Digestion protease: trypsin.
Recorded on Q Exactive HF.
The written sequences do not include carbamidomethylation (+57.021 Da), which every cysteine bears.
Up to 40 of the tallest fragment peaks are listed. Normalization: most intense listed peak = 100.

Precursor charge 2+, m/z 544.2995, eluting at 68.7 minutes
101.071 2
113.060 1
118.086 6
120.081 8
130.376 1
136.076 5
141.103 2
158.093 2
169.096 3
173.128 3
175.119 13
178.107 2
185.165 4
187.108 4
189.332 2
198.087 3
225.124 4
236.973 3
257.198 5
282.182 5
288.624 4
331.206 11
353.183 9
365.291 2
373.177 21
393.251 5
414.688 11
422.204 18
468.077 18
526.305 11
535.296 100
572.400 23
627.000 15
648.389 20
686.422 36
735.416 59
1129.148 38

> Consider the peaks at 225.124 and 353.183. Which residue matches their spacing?
The two peaks differ by 128.059; this matches glutamine (Q), residue mass 128.059.

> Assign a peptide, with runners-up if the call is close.
1. (pyro)-QLQSLGFGVR [0.99]

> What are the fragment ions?
101.071 = imm(Q); 120.081 = imm(F); 158.093 = y1-NH3; 175.119 = y1; 225.124 = b2; 331.206 = y3; 353.183 = b3; 422.204 = b4-H2O; 535.296 = y5; 648.389 = y6; 735.416 = y7

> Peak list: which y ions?
y1, y3, y5, y6 and y7.

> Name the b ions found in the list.
b2 and b3.

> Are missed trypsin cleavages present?
Zero.

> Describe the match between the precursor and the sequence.
The calculated m/z comes out at 544.2984, for an error of +2.1 ppm.